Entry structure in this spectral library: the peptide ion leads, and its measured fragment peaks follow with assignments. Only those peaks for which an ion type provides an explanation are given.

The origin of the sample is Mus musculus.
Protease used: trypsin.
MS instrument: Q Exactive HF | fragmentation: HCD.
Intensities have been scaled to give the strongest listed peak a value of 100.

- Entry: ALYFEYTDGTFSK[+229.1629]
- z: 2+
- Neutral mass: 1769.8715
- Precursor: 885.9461
120.081/17[imm. F]  136.076/100[imm. Y]  157.134/15[a2]  185.129/26[b2]  230.170/23[tag ion]  247.108/3[YT-H2O internal]  249.124/5[TF internal]  249.160/3[LY-CO internal]
265.119/5[YT internal]  277.119/26[FE internal]  277.154/5[LY internal]  283.144/34[YF-CO internal]  293.114/3[EY internal]  311.139/24[YF internal]  348.192/37[b3]  376.276/34[y1]
424.224/3[LYF internal]  440.182/26[YFE internal]  463.308/55[y2]  467.266/6[a4]  495.261/5[b4]  596.307/6[a5]  610.377/52[y3]  624.303/4[b5]
711.425/21[y4]  750.439/7[y5-H2O]  768.446/78[y5]  865.461/6[y6-H2O]  883.473/48[y6]  966.510/8[y7-H2O]  984.521/68[y7]  1129.575/8[y8-H2O]
1147.584/45[y8]  1258.614/7[y9-H2O]  1259.616/7[y9-H2O iso1]  1276.628/22[y9]  1423.696/9[y10]  1424.697/11[y10 iso1]
Posterior probability: 99%

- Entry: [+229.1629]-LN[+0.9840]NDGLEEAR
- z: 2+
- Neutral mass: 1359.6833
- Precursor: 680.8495
102.055/9[imm. E]  112.087/5[imm. R-NH3]  158.093/7[y1-NH3]  175.119/31[y1]  229.130/8[y2-NH3]  230.170/39[tag ion]  246.156/46[y2]  315.260/16[a1]
343.255/25[b1]  375.199/10[y3]  458.282/100[b2]  671.844/4[p-H2O^2]  672.343/6[p-NH3^2]  674.347/66[y6]  687.351/32[b4]  744.374/12[b5]
829.461/4[a6]  857.456/13[b6]  886.395/6[y8-NH3]  903.417/74[y8]  986.500/18[b7]  1000.434/4[y9-H2O]  1001.422/8[y9-NH3]  1018.444/53[y9]
1087.554/5[a8]  1115.542/25[b8]  1186.570/7[b9]
Posterior probability: 99%

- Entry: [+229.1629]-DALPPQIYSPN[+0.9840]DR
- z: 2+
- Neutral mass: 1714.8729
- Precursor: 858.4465
136.076/4[imm. Y]  175.119/36[y1]  230.171/23[tag ion]  273.120/4[y2-NH3]  290.146/100[y2]  323.172/4[PPQ internal]  345.198/28[b1]  388.240/12[a2]
405.174/5[y3]  416.235/51[b2]  436.257/7[LPPQ internal]  485.199/6[y4-NH3]  501.324/19[a3]  502.227/8[y4]  529.319/78[b3]  594.288/7[y10^2]
599.320/6[PPQIY internal]  626.372/8[b4]  686.352/6[y12^2]  752.320/5[y6]  849.444/4[p-H2O^2]  851.484/9[b6]  964.567/7[b7]  1090.518/9[y9]
1169.553/4[y10-H2O]  1170.550/4[y10-NH3]  1187.570/49[y10]  1214.666/6[b9]  1300.652/4[y11]  1371.692/8[y12]  1426.744/11[b11]
Posterior probability: 99%